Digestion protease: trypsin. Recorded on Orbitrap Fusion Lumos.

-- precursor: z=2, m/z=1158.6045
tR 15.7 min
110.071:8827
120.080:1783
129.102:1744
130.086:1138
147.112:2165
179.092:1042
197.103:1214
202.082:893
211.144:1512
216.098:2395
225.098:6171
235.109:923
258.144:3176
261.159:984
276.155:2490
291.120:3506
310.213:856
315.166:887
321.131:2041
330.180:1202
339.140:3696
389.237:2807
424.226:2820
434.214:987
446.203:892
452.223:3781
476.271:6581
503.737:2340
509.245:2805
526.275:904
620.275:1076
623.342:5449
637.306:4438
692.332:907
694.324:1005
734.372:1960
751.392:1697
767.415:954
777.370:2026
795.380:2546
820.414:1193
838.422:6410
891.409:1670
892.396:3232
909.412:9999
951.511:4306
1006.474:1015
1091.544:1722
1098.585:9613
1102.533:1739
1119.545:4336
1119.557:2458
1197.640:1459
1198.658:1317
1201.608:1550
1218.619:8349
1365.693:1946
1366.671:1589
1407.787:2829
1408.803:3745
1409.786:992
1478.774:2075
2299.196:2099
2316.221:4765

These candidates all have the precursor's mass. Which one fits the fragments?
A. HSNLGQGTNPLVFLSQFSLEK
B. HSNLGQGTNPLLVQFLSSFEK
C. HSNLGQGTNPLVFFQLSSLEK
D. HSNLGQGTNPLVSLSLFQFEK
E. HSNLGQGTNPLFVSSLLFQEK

Candidate A, HSNLGQGTNPLVFLSQFSLEK. Matched b and y ions per candidate: 25 for A, 15 for B, 21 for C, 17 for D and 17 for E.

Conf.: confident, 99%
Assignments: 909.412 -> b9+, 1098.585 -> y9+, 110.071 -> H immonium, 1218.619 -> b12+, 476.271 -> y4+, 838.422 -> y7+, 225.098 -> b2+, 623.342 -> y5+, 637.306 -> b6+, 951.511 -> y8+, 452.223 -> b4+, 339.140 -> b3+, 892.396 -> b9-NH3+, 258.144 -> y2-H2O+, 1407.787 -> y12+, 424.226 -> a4+, 389.237 -> y3+, 509.245 -> b5+, 795.380 -> b8+, 276.155 -> y2+, 1119.557 -> b11+, 216.098 -> int(TN), 503.737 -> b10++, 147.112 -> y1+, 1478.774 -> b14+, 321.131 -> b3-H2O+, 777.370 -> b8-H2O+, 734.372 -> y6-NH3+, 1365.693 -> b13+, 120.080 -> F immonium, 129.102 -> y1-H2O+, 1102.533 -> b11-NH3+, 751.392 -> y6+, 891.409 -> b9-H2O+, 1201.608 -> b12-NH3+, 211.144 -> int(PL), 1197.640 -> y10+, 197.103 -> a2+, 820.414 -> y7-H2O+, 130.086 -> y1-NH3+, 620.275 -> b6-NH3+, 1006.474 -> b10+, 694.324 -> b7+, 434.214 -> b4-H2O+, 261.159 -> int(FL), 235.109 -> int(FS), 202.082 -> int(SN), 315.166 -> int(SNL), 310.213 -> int(PLV)